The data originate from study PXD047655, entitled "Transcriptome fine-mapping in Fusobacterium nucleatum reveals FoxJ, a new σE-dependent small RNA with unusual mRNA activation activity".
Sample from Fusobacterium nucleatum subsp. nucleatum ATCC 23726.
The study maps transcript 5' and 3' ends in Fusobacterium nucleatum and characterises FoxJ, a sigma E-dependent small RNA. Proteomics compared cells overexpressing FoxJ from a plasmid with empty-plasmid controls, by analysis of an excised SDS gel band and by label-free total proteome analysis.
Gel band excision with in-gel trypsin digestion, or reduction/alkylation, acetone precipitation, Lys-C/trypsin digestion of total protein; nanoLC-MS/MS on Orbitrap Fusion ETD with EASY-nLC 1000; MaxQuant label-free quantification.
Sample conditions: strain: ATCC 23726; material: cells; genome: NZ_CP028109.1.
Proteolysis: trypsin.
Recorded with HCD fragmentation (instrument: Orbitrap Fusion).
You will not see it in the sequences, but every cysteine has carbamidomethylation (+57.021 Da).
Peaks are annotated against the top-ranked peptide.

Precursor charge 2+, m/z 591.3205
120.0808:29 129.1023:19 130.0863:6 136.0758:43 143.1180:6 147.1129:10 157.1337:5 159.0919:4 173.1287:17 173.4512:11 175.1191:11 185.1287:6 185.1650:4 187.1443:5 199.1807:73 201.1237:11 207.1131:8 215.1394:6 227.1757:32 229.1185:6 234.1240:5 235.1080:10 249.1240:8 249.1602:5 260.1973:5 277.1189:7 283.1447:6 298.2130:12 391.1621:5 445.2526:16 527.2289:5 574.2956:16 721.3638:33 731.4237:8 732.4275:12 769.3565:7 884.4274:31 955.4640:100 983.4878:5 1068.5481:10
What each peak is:
- y1, 175.1191
- y4, 445.2526
- y5, 574.2956
- y6, 721.3638
- y7, 884.4274
- y8, 955.4640
- y9, 1068.5481
- b2, 227.1757
- b3, 298.2130
- a2, 199.1807
- internal IA-CO, 157.1337
- internal IA, 185.1287
- internal AY-CO, 207.1131
- internal AY, 235.1080
- internal FE-CO, 249.1240
- internal FE, 277.1189
- internal FEN, 391.1621
- imm F, 120.0808
- imm Y, 136.0758
First choice: IIAYFENVGR
Assignment confidence: 0.99
Competing matches: -
PTMs: none
Precursor error: +2.0 ppm
Explained intensity: 74%
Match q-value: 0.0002
Species: Fusobacterium nucleatum
Neutral mass: 1180.626 Da
Stretches of unproven order: N7-G9